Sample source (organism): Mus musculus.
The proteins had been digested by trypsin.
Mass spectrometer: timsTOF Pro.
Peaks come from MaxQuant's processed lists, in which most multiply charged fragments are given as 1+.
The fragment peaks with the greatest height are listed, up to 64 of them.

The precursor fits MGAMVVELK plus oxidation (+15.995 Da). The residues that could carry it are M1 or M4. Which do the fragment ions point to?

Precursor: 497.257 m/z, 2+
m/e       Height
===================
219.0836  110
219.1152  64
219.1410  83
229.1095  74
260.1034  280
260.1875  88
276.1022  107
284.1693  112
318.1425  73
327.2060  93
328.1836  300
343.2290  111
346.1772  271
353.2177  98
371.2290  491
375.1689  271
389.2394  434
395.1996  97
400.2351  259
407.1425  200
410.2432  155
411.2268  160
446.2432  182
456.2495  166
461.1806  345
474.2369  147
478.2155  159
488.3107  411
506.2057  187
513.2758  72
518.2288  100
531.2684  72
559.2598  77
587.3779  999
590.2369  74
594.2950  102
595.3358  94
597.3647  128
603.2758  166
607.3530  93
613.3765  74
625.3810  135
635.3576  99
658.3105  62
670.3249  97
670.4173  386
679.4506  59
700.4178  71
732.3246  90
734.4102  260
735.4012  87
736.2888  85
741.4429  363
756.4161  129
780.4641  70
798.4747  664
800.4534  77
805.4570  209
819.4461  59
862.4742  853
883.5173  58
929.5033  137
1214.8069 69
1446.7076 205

MGAM[Oxidation]VVELK, modified at M4. The assignment to M4 agrees with b3 at 260.1034, y6 at 734.4102 and y8 at 862.4742, while the assignment to M1 does not.

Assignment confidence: confident
Peaks accounted for: y5 (587.38) | y8 (862.47) | y8-64 (798.47) | y3-18 (371.23) | y3 (389.24) | y4 (488.31) | y6-64 (670.42) | b3 (260.10) | int(M[Oxidation]VV) (346.18) | int(GAM[Oxidation]V) (375.17) | y6 (734.41) | y7 (805.46) | b4 (407.14) | b5 (506.21) | a5 (478.22) | int(GAM[Oxidation]) (276.10) | b7-64 (670.32)